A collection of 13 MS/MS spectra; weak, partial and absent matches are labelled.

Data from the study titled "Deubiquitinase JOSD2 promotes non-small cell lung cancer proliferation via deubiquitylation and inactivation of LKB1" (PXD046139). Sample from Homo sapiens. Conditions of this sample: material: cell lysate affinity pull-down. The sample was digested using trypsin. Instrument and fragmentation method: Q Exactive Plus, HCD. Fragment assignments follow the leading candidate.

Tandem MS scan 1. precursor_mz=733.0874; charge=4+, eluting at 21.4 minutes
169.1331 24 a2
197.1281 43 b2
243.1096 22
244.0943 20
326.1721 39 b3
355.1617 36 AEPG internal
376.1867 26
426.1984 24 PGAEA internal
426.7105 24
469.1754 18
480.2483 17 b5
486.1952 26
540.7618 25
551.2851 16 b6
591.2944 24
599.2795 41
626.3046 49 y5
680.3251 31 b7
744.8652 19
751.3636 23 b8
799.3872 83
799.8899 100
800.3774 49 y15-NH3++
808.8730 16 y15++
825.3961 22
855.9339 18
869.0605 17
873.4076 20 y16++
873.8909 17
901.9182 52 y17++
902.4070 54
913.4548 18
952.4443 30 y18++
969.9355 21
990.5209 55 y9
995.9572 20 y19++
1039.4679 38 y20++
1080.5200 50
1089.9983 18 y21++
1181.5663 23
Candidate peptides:
1) (+26.02)-VAEPGAEATSSTGEESGSEHPPAVPMHNK | 0.85
2) none of these | 0.15
Calculated monoisotopic mass: 2928.3196 Da
Precursor error: +0.3 ppm
Matched intensity: 47%
Bonds covered: 14 of 28
Organism: Homo sapiens
Order taken from the database: V1-A2, P4-G5, E15-H20, P21-V24, P25-K29

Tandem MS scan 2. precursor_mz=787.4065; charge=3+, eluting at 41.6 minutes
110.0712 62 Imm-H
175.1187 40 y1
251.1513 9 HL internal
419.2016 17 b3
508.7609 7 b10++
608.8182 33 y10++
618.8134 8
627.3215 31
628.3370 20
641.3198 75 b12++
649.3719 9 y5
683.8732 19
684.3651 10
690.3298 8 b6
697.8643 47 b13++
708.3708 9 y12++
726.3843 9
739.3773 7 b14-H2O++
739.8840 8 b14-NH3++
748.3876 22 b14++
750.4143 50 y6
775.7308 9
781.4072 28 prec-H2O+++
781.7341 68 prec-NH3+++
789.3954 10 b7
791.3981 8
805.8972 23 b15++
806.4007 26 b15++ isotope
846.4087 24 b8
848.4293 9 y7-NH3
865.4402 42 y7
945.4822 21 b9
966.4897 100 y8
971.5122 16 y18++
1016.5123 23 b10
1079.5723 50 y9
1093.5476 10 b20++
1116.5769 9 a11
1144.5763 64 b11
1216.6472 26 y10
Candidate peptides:
1) FRDPSSVGVAQHLTN(+0.98)TVFIDR | 0.99
Elemental formula: C104H162N30O33
Calculated monoisotopic mass: 2359.1921 Da
Precursor error: +2.4 ppm
Matched intensity: 89%
Bonds covered: 13 of 20
Organism: Homo sapiens
Order taken from the database: F1-D3, P4-S6, V17-D20

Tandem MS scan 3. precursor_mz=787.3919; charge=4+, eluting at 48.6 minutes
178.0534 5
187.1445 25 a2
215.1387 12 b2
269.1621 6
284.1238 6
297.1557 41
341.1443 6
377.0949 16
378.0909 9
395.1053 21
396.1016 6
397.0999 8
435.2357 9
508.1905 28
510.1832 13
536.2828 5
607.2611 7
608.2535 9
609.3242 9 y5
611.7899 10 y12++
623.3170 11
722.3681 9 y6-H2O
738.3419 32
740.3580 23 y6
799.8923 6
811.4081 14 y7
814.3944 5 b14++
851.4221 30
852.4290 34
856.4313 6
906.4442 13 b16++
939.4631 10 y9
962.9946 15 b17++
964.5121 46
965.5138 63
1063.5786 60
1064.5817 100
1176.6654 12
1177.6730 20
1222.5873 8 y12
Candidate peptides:
1) TLTSQDDKPLNYGH(+57.02)ALLPGEGAAMAEYVK | 0.20
2) TLTSQDDK(+57.02)PLNYGHALLPGEGAAMAEYVK | 0.05
3) TLTSQD(+57.02)DKPLNYGHALLPGEGAAMAEYVK | 0.05
4) TLTSQDD(+57.02)KPLNYGHALLPGEGAAMAEYVK | 0.05
5) none of these | 0.65
The fragments leave the site open.

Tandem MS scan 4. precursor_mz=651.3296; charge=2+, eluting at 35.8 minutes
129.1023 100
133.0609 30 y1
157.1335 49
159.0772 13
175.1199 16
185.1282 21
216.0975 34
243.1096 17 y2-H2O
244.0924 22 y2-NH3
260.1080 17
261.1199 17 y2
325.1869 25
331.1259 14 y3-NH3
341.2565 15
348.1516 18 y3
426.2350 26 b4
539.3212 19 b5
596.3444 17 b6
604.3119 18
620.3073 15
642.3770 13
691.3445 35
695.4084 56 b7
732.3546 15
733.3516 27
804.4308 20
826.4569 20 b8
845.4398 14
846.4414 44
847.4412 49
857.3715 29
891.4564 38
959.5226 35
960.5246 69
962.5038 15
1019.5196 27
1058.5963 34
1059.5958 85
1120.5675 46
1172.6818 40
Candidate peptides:
1) TPQVIGVMQSQN | 0.99
Elemental formula: C54H92N16O19S
Calculated monoisotopic mass: 1300.6445 Da
Precursor error: +0.1 ppm
Matched intensity: 21%
Bonds covered: 8 of 11
Organism: Homo sapiens
Order taken from the database: T1-V4

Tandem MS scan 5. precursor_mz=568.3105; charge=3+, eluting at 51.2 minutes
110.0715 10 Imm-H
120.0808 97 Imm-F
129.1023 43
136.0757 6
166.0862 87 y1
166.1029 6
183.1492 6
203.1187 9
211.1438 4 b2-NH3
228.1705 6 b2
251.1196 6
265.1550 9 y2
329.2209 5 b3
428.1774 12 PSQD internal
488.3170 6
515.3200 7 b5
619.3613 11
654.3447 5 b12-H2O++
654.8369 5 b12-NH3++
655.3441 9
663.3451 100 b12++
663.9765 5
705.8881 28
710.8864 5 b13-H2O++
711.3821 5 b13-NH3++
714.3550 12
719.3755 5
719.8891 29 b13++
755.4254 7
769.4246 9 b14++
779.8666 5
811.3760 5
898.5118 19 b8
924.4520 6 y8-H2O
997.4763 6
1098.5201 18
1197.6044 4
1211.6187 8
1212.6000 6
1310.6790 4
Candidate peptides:
1) KVTSVVFHPSQDLVF | 0.99
Elemental formula: C80H123N19O22
Calculated monoisotopic mass: 1701.9090 Da
Precursor error: +0.4 ppm
Matched intensity: 66%
Bonds covered: 7 of 14
Organism: Homo sapiens
Order taken from the database: K1-V2, S4-V5, V6-H8, P9-D12

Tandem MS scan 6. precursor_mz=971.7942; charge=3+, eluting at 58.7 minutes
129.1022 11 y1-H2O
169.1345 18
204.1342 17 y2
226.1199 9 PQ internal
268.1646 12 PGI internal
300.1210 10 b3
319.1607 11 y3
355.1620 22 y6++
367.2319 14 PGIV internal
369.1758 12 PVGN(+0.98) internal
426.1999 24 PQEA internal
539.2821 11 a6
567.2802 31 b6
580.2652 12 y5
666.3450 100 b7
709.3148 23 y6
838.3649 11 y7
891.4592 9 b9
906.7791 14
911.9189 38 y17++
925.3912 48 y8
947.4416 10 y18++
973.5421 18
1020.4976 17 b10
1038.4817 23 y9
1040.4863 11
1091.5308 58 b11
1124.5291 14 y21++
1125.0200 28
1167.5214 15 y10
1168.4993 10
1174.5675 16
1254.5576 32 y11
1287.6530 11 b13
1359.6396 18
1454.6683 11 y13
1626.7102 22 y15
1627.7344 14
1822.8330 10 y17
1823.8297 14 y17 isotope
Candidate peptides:
1) SPDPGIVPQEAPVGN(+0.98)SLSELSEENFDGK | 0.95
Elemental formula: C125H193N31O49
Calculated monoisotopic mass: 2912.3563 Da
Precursor error: +1.5 ppm
Matched intensity: 82%
Bonds covered: 17 of 27
Organism: Homo sapiens
Order taken from the database: S1-D3, P4-I6, P8-Q9, P12-V13, G14-N15, S16-L17, N24-F25, G27-K28

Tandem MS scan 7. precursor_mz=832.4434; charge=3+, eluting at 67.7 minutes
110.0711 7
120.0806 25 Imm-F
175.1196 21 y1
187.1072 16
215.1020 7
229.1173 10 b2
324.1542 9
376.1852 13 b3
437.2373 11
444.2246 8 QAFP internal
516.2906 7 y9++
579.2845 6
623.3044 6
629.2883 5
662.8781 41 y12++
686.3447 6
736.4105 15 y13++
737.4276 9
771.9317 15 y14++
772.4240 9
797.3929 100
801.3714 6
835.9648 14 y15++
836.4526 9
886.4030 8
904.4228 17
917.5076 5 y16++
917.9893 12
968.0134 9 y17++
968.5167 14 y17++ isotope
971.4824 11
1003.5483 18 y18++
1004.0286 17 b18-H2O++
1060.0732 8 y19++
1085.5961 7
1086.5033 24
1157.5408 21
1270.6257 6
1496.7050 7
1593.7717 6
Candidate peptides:
1) DLFIATYQAFPPVPNPPRPPTR via the M+1 peak | 0.60
2) DLFIATYQ(+0.98)AFPPVPNPPRPPTR | 0.30
A deamidated peptide is hard to tell from a heavier isotope of the unmodified one.
Organism: Homo sapiens

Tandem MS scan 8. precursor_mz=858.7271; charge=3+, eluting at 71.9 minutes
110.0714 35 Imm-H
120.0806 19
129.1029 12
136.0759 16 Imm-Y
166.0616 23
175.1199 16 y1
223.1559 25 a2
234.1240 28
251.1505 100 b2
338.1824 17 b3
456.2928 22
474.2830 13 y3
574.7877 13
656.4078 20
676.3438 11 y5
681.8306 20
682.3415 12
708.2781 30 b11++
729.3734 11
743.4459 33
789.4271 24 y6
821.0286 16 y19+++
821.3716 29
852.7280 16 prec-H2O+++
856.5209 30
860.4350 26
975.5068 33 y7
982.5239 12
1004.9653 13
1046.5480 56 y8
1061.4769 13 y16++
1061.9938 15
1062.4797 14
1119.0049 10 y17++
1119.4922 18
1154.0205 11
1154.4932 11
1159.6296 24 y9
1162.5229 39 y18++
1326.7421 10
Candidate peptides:
1) LHSN(+0.98)NLYC(+57.02)DC(+57.02)HLAWLSDWLR | 0.60
2) LHSNN(+0.98)LYC(+57.02)DC(+57.02)HLAWLSDWLR | 0.30
The fragments leave the site open.
Organism: Homo sapiens

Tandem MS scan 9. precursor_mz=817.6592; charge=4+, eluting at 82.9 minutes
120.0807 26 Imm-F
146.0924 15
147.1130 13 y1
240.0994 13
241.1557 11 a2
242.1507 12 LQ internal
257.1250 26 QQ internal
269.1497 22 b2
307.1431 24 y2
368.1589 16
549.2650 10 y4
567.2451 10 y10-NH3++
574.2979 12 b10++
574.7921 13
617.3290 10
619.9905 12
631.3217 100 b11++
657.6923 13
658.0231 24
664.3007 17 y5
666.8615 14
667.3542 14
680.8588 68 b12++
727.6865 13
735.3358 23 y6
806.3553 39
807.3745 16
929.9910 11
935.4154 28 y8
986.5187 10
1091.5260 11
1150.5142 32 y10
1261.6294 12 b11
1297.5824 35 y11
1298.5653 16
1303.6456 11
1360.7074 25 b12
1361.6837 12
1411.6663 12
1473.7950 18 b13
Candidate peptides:
1) (+26.02)-LELC(+57.02)AVHALNNVLQQQLFSQEAADEIC(+57.02)K | 0.60
2) none of these | 0.40

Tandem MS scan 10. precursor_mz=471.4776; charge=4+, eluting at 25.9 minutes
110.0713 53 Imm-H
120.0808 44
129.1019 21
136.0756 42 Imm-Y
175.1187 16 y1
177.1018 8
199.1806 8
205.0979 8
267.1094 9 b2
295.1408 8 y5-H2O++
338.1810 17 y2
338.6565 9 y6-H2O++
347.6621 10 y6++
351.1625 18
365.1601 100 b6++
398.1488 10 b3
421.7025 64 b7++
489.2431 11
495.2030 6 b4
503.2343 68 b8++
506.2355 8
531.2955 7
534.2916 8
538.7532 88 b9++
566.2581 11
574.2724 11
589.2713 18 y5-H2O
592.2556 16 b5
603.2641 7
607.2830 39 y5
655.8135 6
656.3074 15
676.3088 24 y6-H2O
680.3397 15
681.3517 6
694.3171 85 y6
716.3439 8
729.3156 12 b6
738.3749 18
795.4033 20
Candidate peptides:
1) HEMPPHIYAISES(-18.01)AYR | 0.50
2) HEMPPHIYAISE(-18.01)SAYR | 0.40
The fragments leave the site open.
Organism: Homo sapiens

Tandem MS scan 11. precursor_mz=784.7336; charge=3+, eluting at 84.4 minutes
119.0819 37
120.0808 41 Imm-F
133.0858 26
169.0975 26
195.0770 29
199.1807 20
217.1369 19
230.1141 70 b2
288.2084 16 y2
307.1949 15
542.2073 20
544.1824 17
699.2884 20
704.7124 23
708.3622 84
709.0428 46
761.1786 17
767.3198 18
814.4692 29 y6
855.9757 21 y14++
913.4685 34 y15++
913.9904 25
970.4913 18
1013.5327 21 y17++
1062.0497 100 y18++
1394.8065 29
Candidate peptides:
1) TQPAEN(+0.98)ESTPIQQLLEHFLR | 0.65
2) TQPAENESTPIQ(+0.98)QLLEHFLR | 0.10
3) TQPAENESTPIQQ(+0.98)LLEHFLR | 0.10
The fragments leave the site open.
Organism: Homo sapiens

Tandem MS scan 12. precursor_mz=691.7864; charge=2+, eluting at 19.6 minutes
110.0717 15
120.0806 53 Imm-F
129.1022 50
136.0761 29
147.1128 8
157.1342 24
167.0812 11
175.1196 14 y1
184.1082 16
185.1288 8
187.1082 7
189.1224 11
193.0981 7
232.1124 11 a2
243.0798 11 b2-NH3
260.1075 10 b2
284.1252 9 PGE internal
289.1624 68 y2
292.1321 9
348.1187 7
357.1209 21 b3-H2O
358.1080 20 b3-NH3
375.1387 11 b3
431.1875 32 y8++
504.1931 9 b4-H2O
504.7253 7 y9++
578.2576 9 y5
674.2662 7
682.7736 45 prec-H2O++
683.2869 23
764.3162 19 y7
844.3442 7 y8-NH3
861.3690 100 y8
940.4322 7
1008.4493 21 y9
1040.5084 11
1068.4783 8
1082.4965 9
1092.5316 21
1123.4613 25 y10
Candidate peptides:
1) QMDFPGESSN(+0.98)NR | 0.95
Elemental formula: C55H83N17O23S
Calculated monoisotopic mass: 1381.5568 Da
Precursor error: +1.0 ppm
Matched intensity: 64%
Bonds covered: 7 of 11
Organism: Homo sapiens
Order taken from the database: Q1-M2, G6-E7, S8-N10

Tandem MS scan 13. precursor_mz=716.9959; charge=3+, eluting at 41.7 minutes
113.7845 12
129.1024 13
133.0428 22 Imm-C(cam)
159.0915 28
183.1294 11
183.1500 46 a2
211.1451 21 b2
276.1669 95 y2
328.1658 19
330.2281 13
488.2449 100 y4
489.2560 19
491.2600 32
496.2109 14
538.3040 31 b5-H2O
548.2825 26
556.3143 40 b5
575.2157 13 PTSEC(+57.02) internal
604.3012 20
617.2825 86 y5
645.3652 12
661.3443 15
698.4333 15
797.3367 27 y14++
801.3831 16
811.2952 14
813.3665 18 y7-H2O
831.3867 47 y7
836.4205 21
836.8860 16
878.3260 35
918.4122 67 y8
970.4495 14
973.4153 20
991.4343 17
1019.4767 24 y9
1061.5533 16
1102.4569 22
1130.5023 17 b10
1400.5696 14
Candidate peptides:
1) PLPTFPTSEC(+57.02)TSDVEPDTR | 0.90
Elemental formula: C91H141N23O35S
Calculated monoisotopic mass: 2147.9681 Da
Precursor error: -1.0 ppm
Matched intensity: 59%
Bonds covered: 8 of 18
Organism: Homo sapiens
Order taken from the database: P1-L2, P3-F5, P6-C10, D13-V14, P16-D17, T18-R19